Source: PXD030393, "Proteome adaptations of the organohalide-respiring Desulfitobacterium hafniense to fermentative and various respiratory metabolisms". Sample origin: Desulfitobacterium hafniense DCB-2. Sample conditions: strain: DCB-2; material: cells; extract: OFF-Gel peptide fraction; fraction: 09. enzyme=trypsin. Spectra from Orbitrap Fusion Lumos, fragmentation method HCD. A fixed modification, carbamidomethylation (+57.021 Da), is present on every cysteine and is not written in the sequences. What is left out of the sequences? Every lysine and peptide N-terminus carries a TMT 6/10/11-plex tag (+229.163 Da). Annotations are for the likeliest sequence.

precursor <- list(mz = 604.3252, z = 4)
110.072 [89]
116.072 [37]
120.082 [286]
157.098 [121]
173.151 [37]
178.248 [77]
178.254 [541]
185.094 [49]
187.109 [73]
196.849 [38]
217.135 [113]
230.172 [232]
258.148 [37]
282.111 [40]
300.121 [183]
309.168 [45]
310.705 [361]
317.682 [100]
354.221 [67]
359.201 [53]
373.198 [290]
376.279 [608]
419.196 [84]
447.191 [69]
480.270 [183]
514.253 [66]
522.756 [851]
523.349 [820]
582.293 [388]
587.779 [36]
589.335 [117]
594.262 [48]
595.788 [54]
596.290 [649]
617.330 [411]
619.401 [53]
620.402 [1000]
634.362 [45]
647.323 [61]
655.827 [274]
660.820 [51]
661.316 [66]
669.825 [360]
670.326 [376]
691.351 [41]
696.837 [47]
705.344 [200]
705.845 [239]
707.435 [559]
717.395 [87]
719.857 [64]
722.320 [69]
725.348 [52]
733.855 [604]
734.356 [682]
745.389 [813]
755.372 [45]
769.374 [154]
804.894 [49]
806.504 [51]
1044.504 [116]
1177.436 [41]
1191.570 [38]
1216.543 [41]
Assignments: {"376.279": "y1", "523.349": "y2", "620.402": "y3", "310.705": "y3²⁺", "707.435": "y4", "354.221": "y4²⁺", "806.504": "y5", "480.270": "b2", "617.330": "b3", "309.168": "b3²⁺", "745.389": "b4", "373.198": "b4²⁺", "1044.504": "b7", "522.756": "b7²⁺", "1191.570": "b8", "596.290": "b8²⁺", "669.825": "b9²⁺", "705.344": "b10²⁺", "733.855": "b11²⁺", "769.374": "b12²⁺", "804.894": "b13²⁺", "587.779": "b8-NH3²⁺", "660.820": "b9-H2O²⁺", "661.316": "b9-NH3²⁺", "696.837": "b10-NH3²⁺", "725.348": "b11-NH3²⁺", "589.335": "a3", "717.395": "a4", "157.098": "internal PS-CO", "185.094": "internal PS", "187.109": "internal VS", "258.148": "internal AVS", "282.111": "internal PSD-H2O", "300.121": "internal PSD", "447.191": "internal PSDF", "594.262": "internal PSDFF", "110.072": "imm H", "120.082": "imm F", "230.172": "tag ion", "670.326": "b9²⁺+i", "705.845": "b10²⁺+i", "734.356": "b11²⁺+i"}
Putative peptide: SYHQPSDFFAGAAVSPFK (0.99)
Elemental formula: C108[13C]8H166N24[15N]2O30 | Calculated monoisotopic mass: 2413.2472 Da | Precursor error: +10.1 ppm | Share of listed intensity explained: 83% | Bonds covered: 14 of 17 | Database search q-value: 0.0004 | From protein: Methylenetetrahydrofolate reductase (Dhaf_0077, B8FY41) | Precursor neutral mass: 2413.272 Da | Order taken from the database: S1-Y2, P5-D7